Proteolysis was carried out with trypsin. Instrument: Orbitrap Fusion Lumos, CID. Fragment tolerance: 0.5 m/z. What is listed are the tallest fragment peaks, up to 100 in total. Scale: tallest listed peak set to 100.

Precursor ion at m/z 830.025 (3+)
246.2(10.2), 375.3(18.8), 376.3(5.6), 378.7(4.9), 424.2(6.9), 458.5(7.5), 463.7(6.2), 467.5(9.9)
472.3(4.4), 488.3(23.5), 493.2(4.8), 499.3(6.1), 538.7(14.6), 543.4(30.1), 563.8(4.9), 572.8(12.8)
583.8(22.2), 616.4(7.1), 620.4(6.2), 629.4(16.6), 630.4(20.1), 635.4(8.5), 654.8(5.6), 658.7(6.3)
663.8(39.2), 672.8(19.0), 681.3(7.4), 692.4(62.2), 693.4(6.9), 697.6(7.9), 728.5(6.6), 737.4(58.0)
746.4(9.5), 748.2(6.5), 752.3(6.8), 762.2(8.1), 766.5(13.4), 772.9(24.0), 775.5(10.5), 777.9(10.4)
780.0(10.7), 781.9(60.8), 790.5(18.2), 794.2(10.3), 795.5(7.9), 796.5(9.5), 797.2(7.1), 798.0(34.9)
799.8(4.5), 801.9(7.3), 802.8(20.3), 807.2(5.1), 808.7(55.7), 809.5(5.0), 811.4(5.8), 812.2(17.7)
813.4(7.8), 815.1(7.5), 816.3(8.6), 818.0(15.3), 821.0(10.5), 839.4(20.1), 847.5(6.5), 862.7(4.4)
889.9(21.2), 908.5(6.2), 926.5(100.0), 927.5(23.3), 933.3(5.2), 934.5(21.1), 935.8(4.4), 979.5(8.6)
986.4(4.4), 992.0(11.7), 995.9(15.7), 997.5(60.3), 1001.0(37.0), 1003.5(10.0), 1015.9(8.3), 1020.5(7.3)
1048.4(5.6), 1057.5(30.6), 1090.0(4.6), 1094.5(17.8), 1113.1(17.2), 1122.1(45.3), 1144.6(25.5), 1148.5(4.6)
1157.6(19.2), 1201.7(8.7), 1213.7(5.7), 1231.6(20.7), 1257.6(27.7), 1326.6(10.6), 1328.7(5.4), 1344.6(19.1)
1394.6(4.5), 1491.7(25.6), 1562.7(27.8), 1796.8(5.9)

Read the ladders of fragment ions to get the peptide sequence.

The precursor is at m/z 830.025, its charge is 3+, and its neutral mass is 2487.053 Da.

Stepping through the y ions from the C-terminus, beginning from water plus a proton (19.018):
y2 246.2: +227.2 = a gap, perhaps A + R, or L/I + N, or Q + V
y3 375.3: +129.1 = E
y4 488.3: +113.0 = L/I
y5 635.4: +147.1 = a mass that would fit F, or M(+15.99)
y6 692.4: +57.0 = G
y7 839.4: +147.0 = a mass that would fit F, or M(+15.99)
y8 926.5: +87.1 = S
y9 997.5: +71.0 = A
y10 1144.6: +147.1 = F
y11 1231.6: +87.0 = S
y12 1394.6: +163.0 = Y
Last y -> MH+ (whole peptide): 1093.5 = a stretch of undetermined residues

b ladder, starting at 1.007 for a proton, read from the N-terminus:
b2 472.3: +471.3 = a gap, perhaps E + L/I, or N + Q, after taking off the terminal +229.16
b3 543.4: +71.1 = A
b4 630.4: +87.0 = S
b5 790.5: +160.1 = C(+57.02)
b6 847.5: +57.0 = G
b7 934.5: +87.0 = S
b8 1094.5: +160.0 = C(+57.02)
b9 1257.6: +163.1 = Y
b10 1344.6: +87.0 = S
b11 1491.7: +147.1 = F
b12 1562.7: +71.0 = A
b14 1796.8: +234.1 = a gap, perhaps A + Y, or F + S, or H + P, or M(+15.99) + S

Partial sequence: [gap 471.3]ASC[Carbamidomethyl]GSC[Carbamidomethyl]YSFAS[gap 147.0]G[gap 147.1]LE[gap 227.2]. Mass does not tell L from I, so L stands for either.

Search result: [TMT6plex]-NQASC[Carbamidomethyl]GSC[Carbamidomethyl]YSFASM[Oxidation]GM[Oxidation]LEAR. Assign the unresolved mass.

471.3: [TMT6plex]-NQ, 471.264 by calculation
147.0: M[Oxidation], 147.035 by calculation
147.1: M[Oxidation], 147.035 by calculation
227.2: AR, 227.138 by calculation
Total: 2487.049 Da calculated, 2487.053 Da from the precursor.

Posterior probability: 0.99
Fragment matches:
* 246.2 = y_2
* 375.3 = y_3
* 376.3 = y_3 13C
* 463.7 = y_8 2+
* 472.3 = b_2
* 488.3 = y_4
* 499.3 = y_9 2+
* 543.4 = b_3
* 563.8 = y_10-H2O 2+
* 572.8 = y_10 2+
* 616.4 = y_11 2+
* 629.4 = b_9 2+
* 630.4 = b_4
* 635.4 = y_5
* 663.8 = b_10-H2O 2+
* 672.8 = b_10 2+
* 692.4 = y_6
* 693.4 = y_6 13C
* 737.4 = b_11-H2O 2+
* 746.4 = b_11 2+
* 772.9 = b_12-H2O 2+
* 777.9 = y_13 2+
* 781.9 = b_12 2+
* 790.5 = b_5
* 839.4 = y_7
* 847.5 = b_6
* 889.9 = b_14-H2O 2+
* 908.5 = y_8-H2O
* 926.5 = y_8
* 934.5 = b_7
* 979.5 = y_9-H2O
* 992.0 = b_16-H2O 2+
* 997.5 = y_9
* 1001.0 = b_16 2+
* 1057.5 = b_17 2+
* 1094.5 = b_8
* 1113.1 = b_18-H2O 2+
* 1122.1 = b_18 2+
* 1144.6 = y_10
* 1148.5 = b_19-H2O 2+
* 1157.6 = b_19 2+
* 1231.6 = y_11
* 1257.6 = b_9
* 1326.6 = b_10-H2O
* 1344.6 = b_10
* 1394.6 = y_12
* 1491.7 = b_11
* 1562.7 = b_12
* 1796.8 = b_14